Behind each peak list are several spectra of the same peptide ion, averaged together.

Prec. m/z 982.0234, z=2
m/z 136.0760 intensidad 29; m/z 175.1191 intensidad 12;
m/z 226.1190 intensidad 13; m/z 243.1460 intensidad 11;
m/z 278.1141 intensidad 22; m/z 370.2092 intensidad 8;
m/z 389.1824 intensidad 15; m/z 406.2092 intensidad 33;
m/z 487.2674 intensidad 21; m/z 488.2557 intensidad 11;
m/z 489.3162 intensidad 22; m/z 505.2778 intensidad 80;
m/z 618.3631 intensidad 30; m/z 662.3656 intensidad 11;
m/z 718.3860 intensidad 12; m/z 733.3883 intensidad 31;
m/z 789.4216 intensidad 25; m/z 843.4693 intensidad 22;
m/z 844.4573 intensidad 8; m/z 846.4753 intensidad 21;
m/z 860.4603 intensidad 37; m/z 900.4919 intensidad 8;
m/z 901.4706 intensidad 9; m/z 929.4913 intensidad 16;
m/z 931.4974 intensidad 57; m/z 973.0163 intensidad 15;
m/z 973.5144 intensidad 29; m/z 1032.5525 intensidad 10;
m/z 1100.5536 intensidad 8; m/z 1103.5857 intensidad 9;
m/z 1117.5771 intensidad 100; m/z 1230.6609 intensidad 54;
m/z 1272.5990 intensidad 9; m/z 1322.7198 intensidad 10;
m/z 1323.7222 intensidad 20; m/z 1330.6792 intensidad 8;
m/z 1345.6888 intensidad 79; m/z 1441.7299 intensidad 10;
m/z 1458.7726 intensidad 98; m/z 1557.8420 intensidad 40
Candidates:
#1 YNKVIDIWAAANDRVSK: almost certain
PTMs: none
Chemical formula: C88H139N25O26
Calculated monoisotopic mass: 1962.0323 Da
Intensity explained: 87%
From protein: DNA-directed RNA polymerase subunit beta' (rpoC, P0A8T7)
Protein positions: 679-695
Organism: Escherichia coli
Fragment ions:
y4 489.32
y6 718.39
y7 789.42
y8 860.46
y9 931.50
y10 1117.58
y11 1230.66
y12 1345.69
y13 1458.77
y14 1557.84
y15++ 843.47
y16++ 900.49
b2 278.11
b3 406.21
b4 505.28
b5 618.36
b6 733.39
b7 846.48
b8 1032.55
b9 1103.59
y10-NH3 1100.55
b3-NH3 389.18
b4-H2O 487.27
b4-NH3 488.26
p-H2O++ 973.02
p-NH3++ 973.51
NK internal 243.15
immonium Y 136.08

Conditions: The origin of the sample is Escherichia coli. The peptide ions were fragmented by HCD.